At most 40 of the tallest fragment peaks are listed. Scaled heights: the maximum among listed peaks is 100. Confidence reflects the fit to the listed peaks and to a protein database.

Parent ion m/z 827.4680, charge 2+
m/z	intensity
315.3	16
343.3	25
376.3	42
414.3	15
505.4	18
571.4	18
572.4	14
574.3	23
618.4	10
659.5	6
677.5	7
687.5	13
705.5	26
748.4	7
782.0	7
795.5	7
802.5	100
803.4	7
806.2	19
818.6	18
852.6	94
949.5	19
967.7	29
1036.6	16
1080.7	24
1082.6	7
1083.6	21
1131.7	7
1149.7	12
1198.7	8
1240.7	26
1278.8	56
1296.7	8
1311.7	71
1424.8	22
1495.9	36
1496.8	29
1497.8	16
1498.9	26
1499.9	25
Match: (tmt)-IAC(cam)LDFSLQ(deam)K(tmt) [near certain]
Mods: a TMT 6/10/11-plex tag on the N-terminus, carbamidomethylation on C3, deamidation on Q9 and a TMT 6/10/11-plex tag on K10; Formula: C69[13C]8H126N14[15N]2O21S; Calculated mass: 1652.9213 Da; Precursor error: +0.1 ppm; Share of listed intensity explained: 71%; Backbone bonds with an ion: 9 of 9; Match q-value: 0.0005; Protein match: T-complex protein 1 subunit alpha (TCP1, P17987); Measured neutral mass: 1652.921 Da; Residues whose order the peaks leave open: none
Peaks accounted for:
315.3	16	a1
343.3	25	b1
376.3	42	y1
414.3	15	b2
505.4	18	y2
571.4	18	?
572.4	14	?
574.3	23	b3
618.4	10	y3
659.5	6	a4
677.5	7	?
687.5	13	b4
705.5	26	y4
748.4	7	?
782.0	7	?
795.5	7	?
802.5	100	b5
803.4	7	b5 M+1
806.2	19	?
818.6	18	precursor-H2O(2+)
852.6	94	y5
949.5	19	b6
967.7	29	y6
1036.6	16	b7
1080.7	24	y7
1082.6	7	?
1083.6	21	?
1131.7	7	b8-H2O
1149.7	12	b8
1198.7	8	?
1240.7	26	y8
1278.8	56	b9
1296.7	8	?
1311.7	71	y9
1424.8	22	?
1495.9	36	?
1496.8	29	?
1497.8	16	?
1498.9	26	?
1499.9	25	?

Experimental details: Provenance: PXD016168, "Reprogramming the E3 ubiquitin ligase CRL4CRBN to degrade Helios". This one is from Homo sapiens. Conditions of this sample: run type: fraction series; strain: Jurkat; material: cells; health: T-cell acute lymphoblastic leukemia cell line; time: 4 hours; tmt channels: vehicle (DMSO) x3, ALV1 1 µM, ALV2 1 µM; fraction: 24. The peptides come from proteins digested with trypsin. How were the spectra acquired? On Orbitrap Fusion Lumos, using CID. Fragment tolerance: 0.5 m/z.